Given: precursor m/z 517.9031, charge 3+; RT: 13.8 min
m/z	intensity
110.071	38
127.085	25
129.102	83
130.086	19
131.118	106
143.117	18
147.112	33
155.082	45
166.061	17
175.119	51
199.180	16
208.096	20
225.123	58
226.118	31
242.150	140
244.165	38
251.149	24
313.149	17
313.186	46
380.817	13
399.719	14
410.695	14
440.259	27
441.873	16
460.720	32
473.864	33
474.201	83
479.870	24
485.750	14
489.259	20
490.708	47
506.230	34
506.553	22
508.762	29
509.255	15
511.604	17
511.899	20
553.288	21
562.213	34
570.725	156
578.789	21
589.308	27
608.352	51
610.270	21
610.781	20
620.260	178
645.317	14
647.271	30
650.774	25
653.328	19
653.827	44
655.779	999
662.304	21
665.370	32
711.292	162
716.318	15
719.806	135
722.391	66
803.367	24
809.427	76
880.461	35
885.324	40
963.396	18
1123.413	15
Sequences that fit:
* LQAVC(+57.02)C(+57.02)SGC(+57.02)RGQR [99%]
PTMs: carbamidomethylation on C5, carbamidomethylation on C6 and carbamidomethylation on C9
Elemental formula: C58H102N24O20S3
Calculated mass: 1550.6864 Da
Error: +0.7 ppm
Share of listed intensity explained: 58%
Cleavages seen: 7 of 12
Measured neutral mass: 1550.687 Da
Stretches of unproven order: S7-Q12
Fragment assignments: y11++ (655.779); y10++ (620.260); y12-NH3++ (711.292); y9++ (570.725); b2 (242.150); y12++ (719.806); b2-NH3 (225.123); y1 (175.119); y8++ (490.708); b3 (313.186); y9-NH3++ (562.213); y11-NH3++ (647.271); parent-H2O+++ (511.899); y6-NH3 (716.318); y9-NH3 (1123.413); y7++ (410.695)

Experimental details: For these spectra the fragmentation method was HCD. Origin: chemical peptide synthesis.